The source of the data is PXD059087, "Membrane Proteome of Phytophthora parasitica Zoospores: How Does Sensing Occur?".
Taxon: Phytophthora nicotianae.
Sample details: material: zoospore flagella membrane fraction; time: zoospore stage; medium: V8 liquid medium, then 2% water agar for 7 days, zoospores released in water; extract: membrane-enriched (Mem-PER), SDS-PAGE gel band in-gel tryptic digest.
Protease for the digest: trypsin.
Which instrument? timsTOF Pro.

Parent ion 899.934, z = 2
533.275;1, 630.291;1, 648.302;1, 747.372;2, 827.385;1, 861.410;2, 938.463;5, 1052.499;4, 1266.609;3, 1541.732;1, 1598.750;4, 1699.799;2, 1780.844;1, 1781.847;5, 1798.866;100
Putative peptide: VTGFQDVNPQ(+0.98)DEHALK [more likely than not]
Measured neutral mass: 1797.853 Da
Annotation: 533.28 -> b5 | 630.29 -> b6-18 | 648.30 -> b6 | 747.37 -> b7 | 861.41 -> b8 | 938.46 -> y8 | 1052.50 -> y9 | 1266.61 -> y11 | 1541.73 -> y13 | 1598.75 -> y14 | 1699.80 -> y15 | 1798.87 -> prec